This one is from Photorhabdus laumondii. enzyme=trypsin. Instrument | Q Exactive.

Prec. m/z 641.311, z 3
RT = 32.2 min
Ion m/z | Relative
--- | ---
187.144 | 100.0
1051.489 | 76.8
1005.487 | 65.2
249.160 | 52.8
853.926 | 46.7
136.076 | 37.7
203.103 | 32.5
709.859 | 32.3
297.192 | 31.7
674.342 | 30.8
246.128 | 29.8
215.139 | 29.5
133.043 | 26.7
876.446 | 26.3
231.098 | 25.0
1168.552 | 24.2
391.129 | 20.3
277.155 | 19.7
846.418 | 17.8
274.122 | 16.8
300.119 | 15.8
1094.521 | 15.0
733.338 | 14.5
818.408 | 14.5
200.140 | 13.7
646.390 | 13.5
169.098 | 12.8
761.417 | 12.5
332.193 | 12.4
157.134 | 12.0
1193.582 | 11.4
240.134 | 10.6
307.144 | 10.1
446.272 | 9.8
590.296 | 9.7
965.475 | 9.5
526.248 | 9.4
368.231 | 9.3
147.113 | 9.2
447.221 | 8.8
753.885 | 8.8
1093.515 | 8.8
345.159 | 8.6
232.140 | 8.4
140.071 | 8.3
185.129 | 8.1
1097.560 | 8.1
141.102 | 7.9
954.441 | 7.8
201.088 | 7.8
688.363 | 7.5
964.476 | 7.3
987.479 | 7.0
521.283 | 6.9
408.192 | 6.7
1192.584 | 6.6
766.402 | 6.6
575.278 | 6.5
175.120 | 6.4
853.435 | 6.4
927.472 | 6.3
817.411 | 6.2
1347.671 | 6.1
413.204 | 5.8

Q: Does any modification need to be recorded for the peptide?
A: Yes, modified as follows: carbamidomethylation on C3 and carbamidomethylation on C17.

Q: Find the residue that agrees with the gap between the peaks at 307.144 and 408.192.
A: The spacing comes out at 101.048. That corresponds to threonine (T), residue mass 101.048.

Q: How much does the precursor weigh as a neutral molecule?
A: Evaluating 3 × (m/z − 1.00728) gives 1920.911 Da.

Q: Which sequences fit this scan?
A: TEC(cam)IAPAKPGGGFDLTC(cam)K
Confidence: very strong, 99%

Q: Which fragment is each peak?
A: [(147.113, "y1"), (307.144, "y2"), (408.192, "y3"), (954.441, "y9"), (1051.489, "y10"), (526.248, "y10 2+"), (590.296, "y11 2+"), (1347.671, "y13"), (674.342, "y13 2+"), (709.859, "y14 2+"), (766.402, "y15 2+"), (846.418, "y16 2+"), (231.098, "b2"), (391.129, "b3"), (203.103, "a2"), (240.134, "internal-APA"), (297.192, "internal-PAK"), (345.159, "internal-C(cam)IA"), (368.231, "internal-APAK"), (133.043, "imm. C(cam)")]
Probably mixed in: TLAEGQKVEFEIQDGQK/3 at m/z 640.66, with b2 215.139, y3 332.193, y4 447.221, y5 575.278, y6 688.363, y7 817.411, y8 964.476, y9 1093.515, y10 1192.584